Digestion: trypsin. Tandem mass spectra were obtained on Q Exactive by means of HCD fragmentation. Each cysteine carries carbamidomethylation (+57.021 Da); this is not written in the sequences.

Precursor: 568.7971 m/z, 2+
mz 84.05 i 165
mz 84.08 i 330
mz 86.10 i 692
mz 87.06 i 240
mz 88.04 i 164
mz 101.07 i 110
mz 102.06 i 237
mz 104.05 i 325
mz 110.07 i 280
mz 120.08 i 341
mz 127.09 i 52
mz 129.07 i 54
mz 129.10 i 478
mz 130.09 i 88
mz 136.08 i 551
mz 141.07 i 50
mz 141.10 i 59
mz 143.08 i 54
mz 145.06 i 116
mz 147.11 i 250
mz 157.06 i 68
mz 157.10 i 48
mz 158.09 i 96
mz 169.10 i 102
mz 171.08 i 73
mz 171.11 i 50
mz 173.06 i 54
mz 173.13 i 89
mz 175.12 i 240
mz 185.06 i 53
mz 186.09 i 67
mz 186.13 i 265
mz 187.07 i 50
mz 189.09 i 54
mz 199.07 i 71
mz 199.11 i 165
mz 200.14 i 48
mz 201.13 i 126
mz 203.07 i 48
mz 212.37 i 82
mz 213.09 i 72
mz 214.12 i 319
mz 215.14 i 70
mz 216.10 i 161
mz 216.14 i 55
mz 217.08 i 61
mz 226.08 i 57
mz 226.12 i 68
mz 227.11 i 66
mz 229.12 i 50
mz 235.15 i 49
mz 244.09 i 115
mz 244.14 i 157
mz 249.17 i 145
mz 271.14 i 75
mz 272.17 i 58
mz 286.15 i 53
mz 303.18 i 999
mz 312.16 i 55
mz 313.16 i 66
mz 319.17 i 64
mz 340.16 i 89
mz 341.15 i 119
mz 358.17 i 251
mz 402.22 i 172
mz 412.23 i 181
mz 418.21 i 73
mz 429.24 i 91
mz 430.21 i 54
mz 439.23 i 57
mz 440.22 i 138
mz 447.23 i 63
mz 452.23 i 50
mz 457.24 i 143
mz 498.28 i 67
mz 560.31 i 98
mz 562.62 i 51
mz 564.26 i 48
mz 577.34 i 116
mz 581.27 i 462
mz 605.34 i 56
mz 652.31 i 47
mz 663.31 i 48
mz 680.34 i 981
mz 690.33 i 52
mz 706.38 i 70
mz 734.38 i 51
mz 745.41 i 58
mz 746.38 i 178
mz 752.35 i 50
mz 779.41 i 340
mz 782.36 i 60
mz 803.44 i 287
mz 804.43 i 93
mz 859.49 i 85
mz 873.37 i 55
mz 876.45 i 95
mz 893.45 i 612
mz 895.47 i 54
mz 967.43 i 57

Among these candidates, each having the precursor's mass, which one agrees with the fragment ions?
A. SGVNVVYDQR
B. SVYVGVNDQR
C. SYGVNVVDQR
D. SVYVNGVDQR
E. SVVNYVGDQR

Answer: A
Ion types: b and y; matched: 11 for A, 4 for B, 3 for C, 3 for D and 3 for E.

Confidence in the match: confident
Fragment ions:
y1: 175.12
y2: 303.18
y3: 418.21
y4: 581.27
y5: 680.34
y6: 779.41
y7: 893.45
y7++: 447.23
b2: 145.06
b4: 358.17
b5: 457.24
y1-NH3: 158.09
y2-NH3: 286.15
y5-NH3: 663.31
b3-H2O: 226.12
b4-H2O: 340.16
b4-NH3: 341.15
b5-H2O: 439.23
b5-NH3: 440.22
int. GVN: 271.14
immonium Q-NH3: 84.05
immonium N: 87.06
immonium D: 88.04
immonium Q: 101.07
immonium Y: 136.08